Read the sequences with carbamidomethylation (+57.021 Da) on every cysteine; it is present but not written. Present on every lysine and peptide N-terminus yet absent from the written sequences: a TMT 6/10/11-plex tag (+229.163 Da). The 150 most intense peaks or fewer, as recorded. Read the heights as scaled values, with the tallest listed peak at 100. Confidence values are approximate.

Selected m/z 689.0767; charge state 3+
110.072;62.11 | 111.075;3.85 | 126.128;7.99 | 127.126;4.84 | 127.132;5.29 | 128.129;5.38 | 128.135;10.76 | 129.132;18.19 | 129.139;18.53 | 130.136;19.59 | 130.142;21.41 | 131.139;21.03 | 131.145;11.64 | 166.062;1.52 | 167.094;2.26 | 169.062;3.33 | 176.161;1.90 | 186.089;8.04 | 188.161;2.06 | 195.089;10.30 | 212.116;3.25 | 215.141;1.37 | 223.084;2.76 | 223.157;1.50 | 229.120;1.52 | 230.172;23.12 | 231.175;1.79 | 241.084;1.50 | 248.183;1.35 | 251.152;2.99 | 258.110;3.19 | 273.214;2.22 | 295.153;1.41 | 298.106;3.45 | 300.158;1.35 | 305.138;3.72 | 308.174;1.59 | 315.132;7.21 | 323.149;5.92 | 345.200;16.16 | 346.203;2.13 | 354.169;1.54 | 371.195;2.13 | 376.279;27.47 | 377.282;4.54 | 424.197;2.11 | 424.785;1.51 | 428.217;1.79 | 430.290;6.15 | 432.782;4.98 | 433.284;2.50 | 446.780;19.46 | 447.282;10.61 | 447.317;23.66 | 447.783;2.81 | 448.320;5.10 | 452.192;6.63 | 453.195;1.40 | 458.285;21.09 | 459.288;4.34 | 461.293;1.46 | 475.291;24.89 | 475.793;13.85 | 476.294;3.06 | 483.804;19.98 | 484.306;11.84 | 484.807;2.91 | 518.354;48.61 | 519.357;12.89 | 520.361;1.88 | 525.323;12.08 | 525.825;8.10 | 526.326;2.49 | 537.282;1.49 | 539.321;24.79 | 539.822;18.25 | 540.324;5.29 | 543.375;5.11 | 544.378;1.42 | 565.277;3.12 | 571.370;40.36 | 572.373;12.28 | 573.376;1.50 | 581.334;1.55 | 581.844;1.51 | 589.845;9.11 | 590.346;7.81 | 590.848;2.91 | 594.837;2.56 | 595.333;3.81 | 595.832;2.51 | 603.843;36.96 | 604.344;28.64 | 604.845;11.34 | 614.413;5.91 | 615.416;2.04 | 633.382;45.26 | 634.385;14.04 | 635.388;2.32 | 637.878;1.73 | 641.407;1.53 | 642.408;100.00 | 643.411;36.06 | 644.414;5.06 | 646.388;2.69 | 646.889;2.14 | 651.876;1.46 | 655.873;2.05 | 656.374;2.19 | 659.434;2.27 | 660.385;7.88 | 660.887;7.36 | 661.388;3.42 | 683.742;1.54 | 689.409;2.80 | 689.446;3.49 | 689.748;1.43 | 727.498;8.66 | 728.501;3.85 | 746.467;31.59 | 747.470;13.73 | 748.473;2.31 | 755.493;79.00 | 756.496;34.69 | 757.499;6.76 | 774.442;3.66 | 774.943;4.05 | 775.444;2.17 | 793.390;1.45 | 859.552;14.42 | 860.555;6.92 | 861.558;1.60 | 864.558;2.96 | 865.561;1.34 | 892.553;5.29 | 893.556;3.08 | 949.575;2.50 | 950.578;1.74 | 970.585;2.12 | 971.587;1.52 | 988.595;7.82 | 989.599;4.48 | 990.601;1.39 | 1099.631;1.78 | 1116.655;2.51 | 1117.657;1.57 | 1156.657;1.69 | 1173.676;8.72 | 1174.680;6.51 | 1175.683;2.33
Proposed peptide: DLLALHGQELLDAAK
Certainty: confident
Mods: only the fixed ones
Formula: C87[13C]8H159N21[15N]2O27
Share of listed intensity explained: 89%
Protein match: Homoserine dehydrogenase (Dhaf_2479, B8FU93)
Residues: 105-119
Observed mass: 2064.208 Da
Stretches of unproven order: none
Fragment annotation: 110.07 is H immonium; 111.08 is H immonium M+1; 126.13 is reporter ion; 127.13 is reporter ion; 127.13 is reporter ion; 128.13 is reporter ion; 128.14 is reporter ion; 129.13 is reporter ion; 129.14 is reporter ion; 130.14 is reporter ion; 130.14 is reporter ion; 131.14 is reporter ion; 131.15 is reporter ion; 167.09 is int HG-28; 186.09 is int GQ; 195.09 is int HG; 223.16 is int LH-28; 229.12 is int LD; 230.17 is tag ion; 231.18 is tag ion M+1; 251.15 is int LH; 258.11 is int QE; 300.16 is int LDA; 308.17 is int LHG; 315.13 is int GQE; 323.15 is int HGQ; 345.20 is b1; 346.20 is b1 M+1; 371.20 is int QEL; 376.28 is y1; 377.28 is y1 M+1; 428.22 is int GQEL; 430.29 is a2; 446.78 is b6^2; 447.28 is b6^2 M+1; 447.32 is y2; 447.78 is b6^2 M+2; 448.32 is y2 M+1; 452.19 is int HGQE; 453.20 is int HGQE M+1; 458.29 is b2; 459.29 is b2 M+1; 475.29 is b7^2; 475.79 is b7^2 M+1; 476.29 is b7^2 M+2; 518.35 is y3; 519.36 is y3 M+1; 520.36 is y3 M+2; 539.32 is b8^2; 539.82 is b8^2 M+1; 540.32 is b8^2 M+2; 543.38 is a3; 544.38 is a3 M+1; 571.37 is b3; 572.37 is b3 M+1; 573.38 is b3 M+2; 594.84 is b9-18^2; 595.33 is b9-17^2; 595.83 is b9-17^2 M+1; 603.84 is b9^2; 604.34 is b9^2 M+1; 604.85 is b9^2 M+2; 614.41 is a4; 615.42 is a4 M+1; 633.38 is y4; 634.39 is y4 M+1; 635.39 is y4 M+2; 642.41 is b4; 643.41 is b4 M+1; 644.41 is b4 M+2; 651.88 is b10-17^2; 655.87 is y10^2; 656.37 is y10^2 M+1; 660.39 is b10^2; 660.89 is b10^2 M+1; 661.39 is b10^2 M+2; 727.50 is a5; 728.50 is a5 M+1; 746.47 is y5; 747.47 is y5 M+1; 748.47 is y5 M+2; 755.49 is b5; 756.50 is b5 M+1; 757.50 is b5 M+2; 774.44 is b12^2; 774.94 is b12^2 M+1; 775.44 is b12^2 M+2; 859.55 is y6; 860.56 is y6 M+1; 861.56 is y6 M+2; 864.56 is a6; 865.56 is a6 M+1; 892.55 is b6; 893.56 is b6 M+1; 949.58 is b7; 950.58 is b7 M+1; 970.59 is y7-18; 971.59 is y7-18 M+1; 988.60 is y7; 989.60 is y7 M+1; 990.60 is y7 M+2; 1099.63 is y8-17; 1116.66 is y8; 1117.66 is y8 M+1; 1156.66 is y9-17; 1173.68 is y9; 1174.68 is y9 M+1; 1175.68 is y9 M+2

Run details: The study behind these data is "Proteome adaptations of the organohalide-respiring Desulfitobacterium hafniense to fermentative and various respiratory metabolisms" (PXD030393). The sample comes from Desulfitobacterium hafniense DCB-2. The sample: strain: DCB-2; material: cells; extract: OFF-Gel peptide fraction; fraction: 02. Enzyme used for proteolysis: trypsin. Which instrument and fragmentation? Orbitrap Fusion Lumos and HCD.